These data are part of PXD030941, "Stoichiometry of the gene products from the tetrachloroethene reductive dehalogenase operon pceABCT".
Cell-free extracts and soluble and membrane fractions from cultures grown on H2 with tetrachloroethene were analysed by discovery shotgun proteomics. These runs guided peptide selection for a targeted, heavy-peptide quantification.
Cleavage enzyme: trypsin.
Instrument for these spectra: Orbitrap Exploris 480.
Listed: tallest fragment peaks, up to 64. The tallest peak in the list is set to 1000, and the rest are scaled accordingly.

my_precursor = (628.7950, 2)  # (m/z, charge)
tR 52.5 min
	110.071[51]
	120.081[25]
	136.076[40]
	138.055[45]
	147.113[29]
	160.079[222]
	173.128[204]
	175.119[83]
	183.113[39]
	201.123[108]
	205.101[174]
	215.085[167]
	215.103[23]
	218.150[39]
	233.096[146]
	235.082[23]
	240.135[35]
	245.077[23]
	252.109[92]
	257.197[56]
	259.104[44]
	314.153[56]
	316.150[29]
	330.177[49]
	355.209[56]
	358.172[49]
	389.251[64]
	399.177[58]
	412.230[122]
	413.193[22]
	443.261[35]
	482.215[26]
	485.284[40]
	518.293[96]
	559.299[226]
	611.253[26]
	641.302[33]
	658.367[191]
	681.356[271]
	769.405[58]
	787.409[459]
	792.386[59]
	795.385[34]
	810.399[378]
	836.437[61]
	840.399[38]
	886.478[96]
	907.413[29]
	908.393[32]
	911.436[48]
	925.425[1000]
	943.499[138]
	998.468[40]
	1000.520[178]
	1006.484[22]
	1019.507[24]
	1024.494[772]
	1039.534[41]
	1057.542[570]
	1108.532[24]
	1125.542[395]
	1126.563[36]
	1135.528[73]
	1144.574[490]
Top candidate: MTVDEYETIR, confident, 99%
PTMs: none | Intensity explained: 51% | Bond coverage: 8 of 9 | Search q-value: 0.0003 | Residues whose order the peaks leave open: T8-I9
Fragment annotation: 136.076 [immonium Y]; 173.128 [int TV-CO]; 175.119 [y1]; 183.113 [int TV-H2O]; 201.123 [int TV]; 205.101 [a2]; 215.085 [b2-H2O]; 215.103 [int VD]; 233.096 [b2]; 245.077 [int DE]; 314.153 [b3-H2O]; 316.150 [int TVD]; 389.251 [y3]; 518.293 [y4]; 681.356 [y5]; 792.386 [y6-H2O]; 810.399 [y6]; 907.413 [y7-H2O]; 908.393 [y7-NH3]; 925.425 [y7]; 1006.484 [y8-H2O]; 1024.494 [y8]; 1125.542 [y9]